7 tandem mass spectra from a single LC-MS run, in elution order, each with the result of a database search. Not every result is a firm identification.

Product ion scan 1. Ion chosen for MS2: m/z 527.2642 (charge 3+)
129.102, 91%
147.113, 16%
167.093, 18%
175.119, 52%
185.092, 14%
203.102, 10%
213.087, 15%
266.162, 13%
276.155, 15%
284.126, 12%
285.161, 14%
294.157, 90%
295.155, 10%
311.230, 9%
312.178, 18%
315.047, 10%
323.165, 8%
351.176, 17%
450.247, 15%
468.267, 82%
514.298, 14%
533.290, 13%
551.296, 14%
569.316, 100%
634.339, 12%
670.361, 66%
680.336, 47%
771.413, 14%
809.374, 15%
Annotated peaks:
a1: 129.102
y1: 175.119
int. TT-H2O: 185.092
int. TT: 203.102
a2: 266.162
y5^2+: 285.161
b2: 294.157
y2-NH3: 295.155
y2: 312.178
b3: 351.176
b4: 450.247
y4: 468.267
b5-H2O: 533.290
b5: 551.296
y5: 569.316
y6: 670.361
b6: 680.336
y7: 771.413
b7: 809.374
Interpretation: [Carbamidomethyl]-VHGVTEETTTGVHR - favoured

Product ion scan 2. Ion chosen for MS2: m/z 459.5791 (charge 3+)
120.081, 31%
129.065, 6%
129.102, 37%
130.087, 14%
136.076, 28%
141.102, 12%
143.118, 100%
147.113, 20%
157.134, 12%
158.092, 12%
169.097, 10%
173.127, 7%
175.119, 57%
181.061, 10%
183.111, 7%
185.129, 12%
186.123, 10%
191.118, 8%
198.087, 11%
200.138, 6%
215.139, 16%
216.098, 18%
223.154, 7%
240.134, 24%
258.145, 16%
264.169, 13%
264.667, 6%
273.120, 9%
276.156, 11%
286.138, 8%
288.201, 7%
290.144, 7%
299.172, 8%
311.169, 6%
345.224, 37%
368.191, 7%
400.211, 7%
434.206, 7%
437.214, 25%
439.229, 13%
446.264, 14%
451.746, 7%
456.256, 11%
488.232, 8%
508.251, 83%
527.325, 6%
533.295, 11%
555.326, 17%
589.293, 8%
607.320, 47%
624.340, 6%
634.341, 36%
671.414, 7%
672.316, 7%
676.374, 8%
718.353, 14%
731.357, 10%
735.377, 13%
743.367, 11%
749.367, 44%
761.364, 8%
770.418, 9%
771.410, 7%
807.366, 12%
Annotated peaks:
b2-H2O^2+: 120.081
b1: 129.065
y1-NH3: 158.092
y1: 175.119
b4-H2O^2+: 191.118
b2-NH3: 240.134
y2-NH3: 273.120
y2: 290.144
int. QVA: 299.172
b3-NH3: 311.169
y6^2+: 368.191
y3: 437.214
b5-NH3: 439.229
b5: 456.256
y4: 508.251
b6: 555.326
y5: 607.320
b7-H2O: 624.340
y6-NH3: 718.353
y6: 735.377
b8: 770.418
Interpretation: [Carbamidomethyl]-AKAAGVSQVAFDR - uncertain; or AK[Carbamidomethyl]AAGVSQVAFDR - outside chance

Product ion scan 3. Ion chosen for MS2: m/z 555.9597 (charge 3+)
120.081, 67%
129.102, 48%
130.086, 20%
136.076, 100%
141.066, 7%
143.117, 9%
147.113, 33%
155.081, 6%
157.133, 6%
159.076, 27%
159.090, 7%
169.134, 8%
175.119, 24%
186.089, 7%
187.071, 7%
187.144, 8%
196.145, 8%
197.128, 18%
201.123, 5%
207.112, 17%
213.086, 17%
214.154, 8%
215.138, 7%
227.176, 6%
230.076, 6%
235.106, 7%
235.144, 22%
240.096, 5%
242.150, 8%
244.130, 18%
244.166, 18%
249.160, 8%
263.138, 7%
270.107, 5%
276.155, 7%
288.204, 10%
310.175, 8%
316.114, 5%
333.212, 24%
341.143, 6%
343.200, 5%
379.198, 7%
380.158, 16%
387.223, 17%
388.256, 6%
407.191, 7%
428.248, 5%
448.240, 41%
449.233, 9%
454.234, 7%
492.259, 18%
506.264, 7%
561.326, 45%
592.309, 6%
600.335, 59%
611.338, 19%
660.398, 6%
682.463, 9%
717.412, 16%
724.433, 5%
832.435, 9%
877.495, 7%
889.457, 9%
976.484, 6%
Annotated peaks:
y1-H2O: 129.102
y1-NH3: 130.086
imm(Y): 136.076
y1: 147.113
int. GDG: 230.076
a2: 235.144
int. SGV: 244.130
b2: 263.138
y3: 333.212
a4: 379.198
b4: 407.191
y4: 448.240
b5: 506.264
y5: 561.326
y6: 660.398
y7: 717.412
y8: 832.435
y9: 889.457
y10: 976.484
Interpretation: VYSGVLASGDGVIN[Deamidated]SVK - secure

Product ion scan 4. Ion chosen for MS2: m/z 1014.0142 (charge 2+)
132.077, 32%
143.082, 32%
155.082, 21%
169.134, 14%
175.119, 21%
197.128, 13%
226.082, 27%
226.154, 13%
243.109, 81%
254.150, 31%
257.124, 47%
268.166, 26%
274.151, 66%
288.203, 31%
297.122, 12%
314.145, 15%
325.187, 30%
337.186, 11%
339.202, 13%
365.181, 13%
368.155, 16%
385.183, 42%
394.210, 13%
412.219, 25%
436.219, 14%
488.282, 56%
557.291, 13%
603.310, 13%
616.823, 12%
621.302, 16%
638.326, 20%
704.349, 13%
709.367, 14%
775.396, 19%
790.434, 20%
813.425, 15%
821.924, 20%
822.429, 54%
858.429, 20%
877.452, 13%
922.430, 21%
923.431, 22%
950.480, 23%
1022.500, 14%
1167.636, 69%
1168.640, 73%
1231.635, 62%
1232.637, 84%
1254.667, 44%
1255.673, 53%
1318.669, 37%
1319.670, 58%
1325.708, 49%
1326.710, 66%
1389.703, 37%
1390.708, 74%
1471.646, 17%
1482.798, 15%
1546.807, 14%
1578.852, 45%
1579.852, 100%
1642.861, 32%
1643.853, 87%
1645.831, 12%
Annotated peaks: no ion series assigned
Interpretation: no peptide assigned

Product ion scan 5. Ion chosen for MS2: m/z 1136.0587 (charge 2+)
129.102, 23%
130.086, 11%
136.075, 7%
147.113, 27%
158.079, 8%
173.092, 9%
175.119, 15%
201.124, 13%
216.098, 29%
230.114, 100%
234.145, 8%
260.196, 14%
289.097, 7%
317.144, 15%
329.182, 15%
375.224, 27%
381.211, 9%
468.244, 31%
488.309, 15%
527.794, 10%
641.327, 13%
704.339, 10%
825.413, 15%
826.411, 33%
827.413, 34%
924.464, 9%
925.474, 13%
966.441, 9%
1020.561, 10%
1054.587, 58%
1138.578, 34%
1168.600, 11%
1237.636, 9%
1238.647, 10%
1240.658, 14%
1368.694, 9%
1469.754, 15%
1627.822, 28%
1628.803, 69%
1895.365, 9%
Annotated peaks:
y1-H2O: 129.102
y1-NH3: 130.086
imm(Y): 136.075
y1: 147.113
b2: 230.114
y2: 234.145
int. TNT: 317.144
b3: 329.182
y3: 381.211
y4: 468.244
y8: 825.413
y9: 924.464
y12: 1237.636
y12 M+1: 1238.647
Interpretation: TQVTNTPYEALEVGQTASFSK - probable

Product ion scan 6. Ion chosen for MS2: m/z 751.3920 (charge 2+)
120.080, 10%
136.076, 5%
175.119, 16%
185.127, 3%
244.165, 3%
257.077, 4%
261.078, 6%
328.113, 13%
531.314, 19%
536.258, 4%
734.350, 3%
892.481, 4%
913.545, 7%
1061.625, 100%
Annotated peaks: no ion series assigned
Interpretation: no reliable match

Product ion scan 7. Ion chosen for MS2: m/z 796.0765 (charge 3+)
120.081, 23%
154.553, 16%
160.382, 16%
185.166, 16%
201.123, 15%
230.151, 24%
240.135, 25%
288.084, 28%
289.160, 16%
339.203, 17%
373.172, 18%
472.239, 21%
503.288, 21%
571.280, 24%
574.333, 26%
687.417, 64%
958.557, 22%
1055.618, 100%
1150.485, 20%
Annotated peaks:
int. TV: 201.123
y2: 289.160
y4: 503.288
y5: 574.333
y6: 687.417
y9: 958.557
y10: 1055.618
Interpretation: NGDIVALDGVEM[Oxidation]TPATVLATLNR - probable

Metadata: The proteins underwent trypsin digestion. Setup: Q Exactive Plus, HCD.